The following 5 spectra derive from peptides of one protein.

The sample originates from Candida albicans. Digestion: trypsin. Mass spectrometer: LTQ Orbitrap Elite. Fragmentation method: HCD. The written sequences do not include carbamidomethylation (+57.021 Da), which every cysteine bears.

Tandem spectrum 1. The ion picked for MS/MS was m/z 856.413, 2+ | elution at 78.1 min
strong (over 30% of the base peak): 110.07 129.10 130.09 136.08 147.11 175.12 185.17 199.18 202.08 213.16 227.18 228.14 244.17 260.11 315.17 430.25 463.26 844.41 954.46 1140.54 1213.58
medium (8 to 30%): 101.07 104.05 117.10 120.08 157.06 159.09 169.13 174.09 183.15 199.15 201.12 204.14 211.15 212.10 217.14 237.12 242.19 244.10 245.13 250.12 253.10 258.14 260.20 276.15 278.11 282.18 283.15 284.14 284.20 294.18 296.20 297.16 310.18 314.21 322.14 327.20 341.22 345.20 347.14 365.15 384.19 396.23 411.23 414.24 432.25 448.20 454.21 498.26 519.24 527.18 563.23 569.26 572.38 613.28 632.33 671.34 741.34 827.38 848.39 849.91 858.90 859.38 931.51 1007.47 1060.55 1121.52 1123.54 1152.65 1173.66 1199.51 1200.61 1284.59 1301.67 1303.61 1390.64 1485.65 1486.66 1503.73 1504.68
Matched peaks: y1 +K at 147.11 | y2 +E at 276.15 | y4 +NE at 519.24 | y5 +L at 632.33 | y7 +PD at 844.41 | y8 +Y at 1007.47 | y9 +N at 1121.52 | y10 +Y at 1284.59 | y12 +SN at 1485.65 | b2 +LL at 227.18 | b3 +S at 314.21 | y1-H2O at 129.10 | y1-NH3 at 130.09 | y2-H2O at 258.14 | y7-NH3 at 827.38 | b3-H2O at 296.20 | b4-NH3 at 411.23 | a2 at 199.18 | internal-LSN-H2O at 297.16 | internal-LSN at 315.17 | internal-SNY-H2O at 347.14 | internal-SNY at 365.15 | internal-PDLNE at 569.26 | imm(Y) at 136.08 | y12 13C at 1486.66
Assignment: LLSNYNYPDLNEEK
Probability: 99%
Lower-ranked matches: none

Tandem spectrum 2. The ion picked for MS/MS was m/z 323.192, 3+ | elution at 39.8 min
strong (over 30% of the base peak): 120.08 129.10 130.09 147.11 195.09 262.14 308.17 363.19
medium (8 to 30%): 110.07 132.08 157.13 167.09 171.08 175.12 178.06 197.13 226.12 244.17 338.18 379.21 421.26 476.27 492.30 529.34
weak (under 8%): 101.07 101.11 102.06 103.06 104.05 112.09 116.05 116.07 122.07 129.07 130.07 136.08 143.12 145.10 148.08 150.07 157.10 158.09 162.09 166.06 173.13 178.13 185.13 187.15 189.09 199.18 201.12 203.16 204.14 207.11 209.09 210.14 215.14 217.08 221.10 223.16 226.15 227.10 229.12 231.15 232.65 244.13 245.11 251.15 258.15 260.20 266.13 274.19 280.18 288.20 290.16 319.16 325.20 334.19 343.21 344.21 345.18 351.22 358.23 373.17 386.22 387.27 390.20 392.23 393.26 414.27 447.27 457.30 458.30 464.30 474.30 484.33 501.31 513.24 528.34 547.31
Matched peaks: y1 +K at 147.11 | y2 +D at 262.14 | y3 +T at 363.19 | y4 +I at 476.27 | y5 +A at 547.31 | b2 +GH at 195.09 | b3 +L at 308.17 | b4 +I at 421.26 | b5 +A at 492.30 | y1-H2O at 129.10 | y1-NH3 at 130.09 | y2-H2O at 244.13 | y2-NH3 at 245.11 | y3-H2O at 345.18 | b3-H2O at 290.16 | a2 at 167.09 | a3 at 280.18 | a4 at 393.26 | a5 at 464.30 | internal-IA-CO at 157.13 | internal-IA at 185.13 | internal-IT-CO at 187.15 | internal-TD-CO at 189.09 | internal-IT at 215.14 | internal-TD at 217.08 | internal-HL-CO at 223.16 | internal-HL at 251.15 | imm(K) at 101.11 | imm(H) at 110.07
Assignment: GHLIAITDK
Probability: 99%
Lower-ranked matches: none

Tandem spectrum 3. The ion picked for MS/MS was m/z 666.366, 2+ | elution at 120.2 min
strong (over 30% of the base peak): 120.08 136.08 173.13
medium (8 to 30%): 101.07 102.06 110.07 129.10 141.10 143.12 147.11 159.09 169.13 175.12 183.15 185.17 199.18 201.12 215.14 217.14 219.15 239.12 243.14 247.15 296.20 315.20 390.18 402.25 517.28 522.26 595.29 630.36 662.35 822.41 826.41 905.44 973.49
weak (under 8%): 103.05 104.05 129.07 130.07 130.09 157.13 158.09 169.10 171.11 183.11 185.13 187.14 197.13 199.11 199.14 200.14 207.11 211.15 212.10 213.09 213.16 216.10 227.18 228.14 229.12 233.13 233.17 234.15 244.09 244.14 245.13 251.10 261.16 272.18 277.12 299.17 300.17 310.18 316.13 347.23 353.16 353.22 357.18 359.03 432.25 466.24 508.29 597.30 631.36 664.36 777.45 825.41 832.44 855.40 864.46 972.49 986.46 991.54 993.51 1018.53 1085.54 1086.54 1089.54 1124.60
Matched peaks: y1 +K at 147.11 | y2 +S at 234.15 | y3 +I at 347.23 | y5 +WE at 662.35 | y7 +NE at 905.44 | y8 +L at 1018.53 | b2 +LS at 201.12 | y1-H2O at 129.10 | y1-NH3 at 130.09 | b2-H2O at 183.11 | b3-H2O at 296.20 | a2 at 173.13 | imm(E) at 102.06 | imm(W) at 159.09
Assignment: LSLLNEWEISK
Probability: 99%
Lower-ranked matches: none

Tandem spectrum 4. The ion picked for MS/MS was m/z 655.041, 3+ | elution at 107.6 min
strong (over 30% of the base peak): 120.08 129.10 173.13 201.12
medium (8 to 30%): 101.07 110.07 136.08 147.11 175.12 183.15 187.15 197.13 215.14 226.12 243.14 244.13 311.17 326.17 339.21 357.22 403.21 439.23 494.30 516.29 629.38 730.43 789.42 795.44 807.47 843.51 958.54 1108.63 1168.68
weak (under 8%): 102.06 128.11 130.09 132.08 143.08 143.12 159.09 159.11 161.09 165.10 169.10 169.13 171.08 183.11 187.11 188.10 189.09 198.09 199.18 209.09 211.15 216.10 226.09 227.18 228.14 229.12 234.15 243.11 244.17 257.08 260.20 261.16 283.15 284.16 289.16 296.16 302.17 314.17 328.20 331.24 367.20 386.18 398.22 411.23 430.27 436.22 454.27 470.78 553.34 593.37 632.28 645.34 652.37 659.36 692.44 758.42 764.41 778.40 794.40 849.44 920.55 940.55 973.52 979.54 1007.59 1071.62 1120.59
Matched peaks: y1 +R at 175.12 | y2 +N at 289.16 | y3 +N at 403.21 | y4 +L at 516.29 | y5 +L at 629.38 | y6 +T at 730.43 | y7 +L at 843.51 | y8 +D at 958.54 | y9 +I at 1071.62 | y10 +P at 1168.68 | b2 +DK at 244.13 | b3 +I at 357.22 | b4 +P at 454.27 | b5 +V at 553.34 | b7 +NQ at 795.44 | b7²⁺ at 398.22 | y3-NH3 at 386.18 | b2-H2O at 226.12 | b3-H2O at 339.21 | b12-NH3²⁺ at 659.36 | internal-PVN at 311.17 | internal-PID at 326.17 | internal-PVNQ at 439.23 | imm(Q) at 101.07
Assignment: DKIPVNQPIDLTLLNNR
Probability: 99%
Lower-ranked matches: none

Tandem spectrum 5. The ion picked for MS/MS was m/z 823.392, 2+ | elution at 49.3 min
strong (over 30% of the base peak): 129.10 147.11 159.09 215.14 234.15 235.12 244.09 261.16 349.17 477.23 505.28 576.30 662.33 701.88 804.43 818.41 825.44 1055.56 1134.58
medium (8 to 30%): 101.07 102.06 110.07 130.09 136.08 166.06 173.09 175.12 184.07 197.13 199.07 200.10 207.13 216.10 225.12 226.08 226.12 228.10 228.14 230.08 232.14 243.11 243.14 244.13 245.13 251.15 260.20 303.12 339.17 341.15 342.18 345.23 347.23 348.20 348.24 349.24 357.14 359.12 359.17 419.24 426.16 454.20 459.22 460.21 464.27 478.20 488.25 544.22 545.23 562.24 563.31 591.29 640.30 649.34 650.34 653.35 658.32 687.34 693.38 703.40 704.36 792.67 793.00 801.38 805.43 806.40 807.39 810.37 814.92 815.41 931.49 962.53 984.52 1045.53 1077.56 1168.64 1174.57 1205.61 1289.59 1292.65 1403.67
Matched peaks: y1 +K at 147.11 | y2 +S at 234.15 | y3 +D at 349.17 | y4 +Q at 477.23 | y5 +V at 576.30 | y6 +Q at 704.36 | y7 +N at 818.41 | y8 +L at 931.49 | y9 +N at 1045.53 | y10 +E at 1174.57 | y11 +D at 1289.59 | b2 +EL at 243.14 | y1-H2O at 129.10 | y1-NH3 at 130.09 | y4-H2O at 459.22 | y4-NH3 at 460.21 | y7-NH3 at 801.38 | b2-H2O at 225.12 | b3-H2O at 339.17 | b4-H2O at 454.20 | b7-H2O at 810.37 | a1 at 102.06 | a2 at 215.14 | internal-NLN at 342.18 | internal-NDE at 359.12 | imm(Q) at 101.07
Assignment: ELNDENLNQVQDSK
Probability: 99%
Lower-ranked matches: none
Likely interfering peptide: NEPHLATSYKPFNK (2+, m/z 823.42): b2 at 244.09 | y2 at 261.16 | y4 at 505.28 | b5 at 591.29 | b6 at 662.33 | y8 at 984.52 | y9 at 1055.56 | y10 at 1168.64

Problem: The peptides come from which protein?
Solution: Uncharacterized protein (CAALFM_C102490CA, Q5AIB5).

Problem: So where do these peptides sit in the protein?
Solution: LLSNYNYPDLNEEK (173-186), ELNDENLNQVQDSK (208-221), GHLIAITDK (256-264), DKIPVNQPIDLTLLNNR (396-412), LSLLNEWEISK (640-650).

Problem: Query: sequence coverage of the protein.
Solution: Coverage 10% (65/673 residues).